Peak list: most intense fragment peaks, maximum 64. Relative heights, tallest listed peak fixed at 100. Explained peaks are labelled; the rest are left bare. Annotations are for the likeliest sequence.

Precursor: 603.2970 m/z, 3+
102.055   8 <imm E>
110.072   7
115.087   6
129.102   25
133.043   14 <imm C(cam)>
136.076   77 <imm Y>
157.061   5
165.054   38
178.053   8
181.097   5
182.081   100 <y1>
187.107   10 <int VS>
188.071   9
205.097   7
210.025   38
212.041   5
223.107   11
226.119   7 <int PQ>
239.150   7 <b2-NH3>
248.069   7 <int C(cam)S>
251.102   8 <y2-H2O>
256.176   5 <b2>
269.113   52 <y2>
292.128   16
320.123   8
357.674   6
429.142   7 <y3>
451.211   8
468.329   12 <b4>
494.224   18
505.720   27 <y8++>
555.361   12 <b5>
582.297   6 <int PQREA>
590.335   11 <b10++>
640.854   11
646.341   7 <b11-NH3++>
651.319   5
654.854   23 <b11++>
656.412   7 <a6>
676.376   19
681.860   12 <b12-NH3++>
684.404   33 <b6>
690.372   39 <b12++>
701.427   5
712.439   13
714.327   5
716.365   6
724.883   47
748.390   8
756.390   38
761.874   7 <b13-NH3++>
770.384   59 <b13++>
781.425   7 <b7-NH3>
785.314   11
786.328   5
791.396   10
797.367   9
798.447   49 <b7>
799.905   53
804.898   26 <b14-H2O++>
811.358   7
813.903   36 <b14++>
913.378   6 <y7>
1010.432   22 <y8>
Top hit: VRIVSENPQREAC(cam)SY (99%)
Molecular formula: C75H122N24O26S | Calculated monoisotopic mass: 1806.8683 Da | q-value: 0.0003 | Protein: Malonate--CoA ligase ACSF3, mitochondrial (ACSF3, Q4G176) | Position in protein: 387-401 | Organism: Homo sapiens | Measured neutral mass: 1806.869 Da | Cleavage: one end was not made by the enzyme | Order taken from the database: V1-R2, I3-V4, Q9-R10

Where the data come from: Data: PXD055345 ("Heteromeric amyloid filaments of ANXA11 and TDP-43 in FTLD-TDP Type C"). Origin (species): Homo sapiens. Recorded for this sample: material: prefrontal cortex, sarkosyl-insoluble filament extract; clinical group: FTLD-TDP type C; extract: sarkosyl-insoluble, chymotrypsin digest; fraction: 2. The protein sample was treated with chymotrypsin for digestion. The instrument in this experiment was Q Exactive Plus; ions were fragmented by HCD.